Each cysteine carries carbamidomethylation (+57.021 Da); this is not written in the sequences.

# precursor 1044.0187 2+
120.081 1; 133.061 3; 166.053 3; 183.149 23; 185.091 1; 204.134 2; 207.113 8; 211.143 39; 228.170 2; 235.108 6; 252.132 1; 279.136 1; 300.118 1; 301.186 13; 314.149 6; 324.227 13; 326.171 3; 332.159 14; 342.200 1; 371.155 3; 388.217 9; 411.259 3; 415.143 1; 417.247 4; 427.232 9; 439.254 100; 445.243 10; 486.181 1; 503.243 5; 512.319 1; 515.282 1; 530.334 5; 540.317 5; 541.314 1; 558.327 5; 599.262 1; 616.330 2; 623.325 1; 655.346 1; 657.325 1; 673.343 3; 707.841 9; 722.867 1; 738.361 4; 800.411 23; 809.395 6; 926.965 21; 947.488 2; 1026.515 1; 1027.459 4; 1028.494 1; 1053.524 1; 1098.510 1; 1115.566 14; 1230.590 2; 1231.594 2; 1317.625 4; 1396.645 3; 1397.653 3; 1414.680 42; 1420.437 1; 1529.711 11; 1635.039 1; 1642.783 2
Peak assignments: 204.134 (y2+ +GK); 301.186 (y3+ +P); 388.217 (y4+ +S); 503.243 (y5+ +D); 616.330 (y6+ +L); 800.411 (y8+ +PS); 947.488 (y9+ +F); 1115.566 (y11+ +AP); 1230.590 (y12+ +D); 1317.625 (y13+ +S); 1414.680 (y14+ +P); 707.841 (y14++); 1529.711 (y15+ +D); 1642.783 (y16+ +L); 926.965 (y18++ +PL); 235.108 (b2+ +SF); 332.159 (b3+ +P); 445.243 (b4+ +L); 558.327 (b5+ +L); 1026.515 (y10-H2O+); 1397.653 (y14-NH3+); 314.149 (b3-H2O+); 427.232 (b4-H2O+); 540.317 (b5-H2O+); 655.346 (b6-H2O+); 207.113 (a2+); 417.247 (a4+); 530.334 (a5+); 183.149 (int. PL-CO); 185.091 (int. PS); 211.143 (int. PL); 300.118 (int. DPS); 324.227 (int. PLL); 326.171 (int. LDP); 342.200 (int. LLD); 371.155 (int. PSDA); 415.143 (int. DPSD); 439.254 (int. PLLD); 657.325 (int. PFPSLD); 120.081 (imm F); 1231.594 (y12+ isotope)
ID: SFPLLDPSDAPFPSLDSPGK (high)
Chemical formula: C96H143N21O31 | Theoretical neutral mass: 2086.0259 Da | Explained intensity: 90% | Bonds covered: 15 of 19 | Protein: TRAF family member-associated NF-kappa-B activator (TANK, Q92844) | Protein's organism: Homo sapiens | Observed mass: 2086.023 Da | Order not shown by the fragments: S1-F2, A10-P11, P13-S14, G19-K20

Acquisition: Species sampled: Homo sapiens. The experiment used HCD for fragmentation.